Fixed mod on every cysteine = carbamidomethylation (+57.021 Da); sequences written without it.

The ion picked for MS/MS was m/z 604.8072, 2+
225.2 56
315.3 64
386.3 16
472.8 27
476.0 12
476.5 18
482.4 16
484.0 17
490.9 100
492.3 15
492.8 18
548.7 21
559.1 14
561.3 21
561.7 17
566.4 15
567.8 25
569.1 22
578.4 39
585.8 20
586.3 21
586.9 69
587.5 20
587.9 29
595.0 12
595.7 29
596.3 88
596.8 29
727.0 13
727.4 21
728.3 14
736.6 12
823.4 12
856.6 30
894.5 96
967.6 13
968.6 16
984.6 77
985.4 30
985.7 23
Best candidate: SHQEGGNLAPAK
Confidence: 99%
Modified residues: none | Calculated monoisotopic mass: 1207.5945 Da | Error: +4.4 ppm | Bonds covered: 5 of 11 | Stretches of unproven order: S1-H2, G5-L8, P10-K12
Interpreted peaks:
b9: 894.5
y10: 984.6
y3: 315.3
b2: 225.2
b6-H2O: 578.4
y9: 856.6
y8: 727.4
y10^2: 492.8
y4: 386.3
b4 or y5-NH3: 482.4
b8: 823.4

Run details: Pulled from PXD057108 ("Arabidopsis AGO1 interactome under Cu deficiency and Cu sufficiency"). Sample species: Arabidopsis thaliana. Conditions of this sample: strain: Col-0; material: seedlings; time: 12 days growth; extract: Strep-Tactin affinity purification of TST-AGO1 complexes. The peptides come from proteins digested with trypsin. Acquisition: CID on Orbitrap Fusion. The fragment scans are low resolution (about ±0.5 m/z).